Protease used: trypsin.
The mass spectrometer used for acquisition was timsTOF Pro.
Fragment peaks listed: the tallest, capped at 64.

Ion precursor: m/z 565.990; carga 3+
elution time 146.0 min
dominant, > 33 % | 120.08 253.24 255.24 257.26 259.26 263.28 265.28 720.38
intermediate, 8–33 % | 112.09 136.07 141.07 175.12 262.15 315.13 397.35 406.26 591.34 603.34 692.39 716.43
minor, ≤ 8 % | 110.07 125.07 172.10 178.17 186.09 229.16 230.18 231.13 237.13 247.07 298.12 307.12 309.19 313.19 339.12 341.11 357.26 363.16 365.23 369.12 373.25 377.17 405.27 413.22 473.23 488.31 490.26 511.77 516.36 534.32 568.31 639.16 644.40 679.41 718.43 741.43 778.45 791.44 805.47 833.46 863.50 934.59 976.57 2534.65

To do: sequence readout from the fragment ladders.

Charge 3+ and m/z 565.990 put the neutral mass of the precursor at 1694.948 Da.

y series read C-terminus first; origin at water plus a proton (19.018):
y1 175.12: +156.10 = R
y2 262.15: +87.03 = S
y3 377.17: +115.02 = D
y4 490.26: +113.09 = L/I
y5 603.34: +113.08 = L/I
y6 716.43: +113.09 = L/I
y7 863.50: +147.07 = F
y8 976.57: +113.07 = L/I
The gap from the last y ion to the whole peptide (MH+) is 719.39, which corresponds to residues not identified by this step

b series (read from the N-terminus; start 1.007, a proton):
b1 406.26: +405.25 = T with the terminal +304.21
b2 534.32: +128.06 = Q
b3 591.34: +57.02 = G
b4 720.38: +129.04 = E
b5 833.46: +113.08 = L/I

Result: [TMTpro]-TQGELFLLLDSR, 1694.953 Da (calculated). Caveat: nothing in these steps tells L from I.

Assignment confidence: 99%
Matched peaks: imm R-17 (112.09) | imm F (120.08) | y1 (175.12) | y2 (262.15) | y3 (377.17) | b1 (406.26) | y4-17 (473.23) | y4 (490.26) | b2 (534.32) | b3 (591.34) | y5 (603.34) | a4 (692.39) | y6 (716.43) | b4 (720.38) | a5 (805.47) | b5 (833.46) | y7 (863.50) | y8 (976.57)